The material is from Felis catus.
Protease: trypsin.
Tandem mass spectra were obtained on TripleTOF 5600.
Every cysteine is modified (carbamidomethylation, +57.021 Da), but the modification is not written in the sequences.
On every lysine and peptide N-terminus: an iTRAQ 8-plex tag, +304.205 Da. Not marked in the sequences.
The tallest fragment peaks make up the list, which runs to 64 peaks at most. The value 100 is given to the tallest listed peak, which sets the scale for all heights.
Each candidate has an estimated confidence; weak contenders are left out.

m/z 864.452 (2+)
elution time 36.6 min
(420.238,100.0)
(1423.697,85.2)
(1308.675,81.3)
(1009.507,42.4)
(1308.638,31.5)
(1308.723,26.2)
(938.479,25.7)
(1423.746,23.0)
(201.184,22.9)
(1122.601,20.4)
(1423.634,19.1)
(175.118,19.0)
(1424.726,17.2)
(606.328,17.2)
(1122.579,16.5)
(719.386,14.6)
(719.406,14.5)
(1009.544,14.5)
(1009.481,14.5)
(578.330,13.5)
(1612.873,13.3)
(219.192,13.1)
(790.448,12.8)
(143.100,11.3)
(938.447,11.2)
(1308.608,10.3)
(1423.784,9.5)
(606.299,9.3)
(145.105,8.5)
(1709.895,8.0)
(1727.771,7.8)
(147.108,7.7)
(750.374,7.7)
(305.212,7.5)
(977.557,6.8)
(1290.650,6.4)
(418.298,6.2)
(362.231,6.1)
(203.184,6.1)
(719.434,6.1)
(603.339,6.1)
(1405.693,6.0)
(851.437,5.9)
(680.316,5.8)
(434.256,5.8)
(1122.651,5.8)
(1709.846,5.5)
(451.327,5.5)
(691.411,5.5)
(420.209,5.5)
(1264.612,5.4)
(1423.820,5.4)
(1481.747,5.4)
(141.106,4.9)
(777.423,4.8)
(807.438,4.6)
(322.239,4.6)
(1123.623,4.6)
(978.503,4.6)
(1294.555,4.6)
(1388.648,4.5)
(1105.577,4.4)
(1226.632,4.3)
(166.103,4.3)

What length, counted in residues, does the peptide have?
12 residues.

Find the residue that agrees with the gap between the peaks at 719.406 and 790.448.
Difference 71.042, in line with alanine (A) (residue mass 71.037).

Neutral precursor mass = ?
A neutral mass of 1726.889 Da follows from (m/z − 1.00728) × 2.

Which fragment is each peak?
175.118	y1
851.437	y7
938.479	y8
1009.507	y9
1122.601	y10
1308.675	y11
420.238	b1
606.328	b2
719.406	b3
790.448	b4
978.503	b6
1226.632	b8
1105.577	y10-NH3
1290.650	y11-H2O
578.330	a2
691.411	a3
305.212	intact tag

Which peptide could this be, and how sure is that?
DWLASTFTQQAR
Estimated confidence: 99%
Alternatives: none

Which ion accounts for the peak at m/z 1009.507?
At m/z 1009.507: y9, corresponding to the last 9 residues (ASTFTQQAR), charge 1+.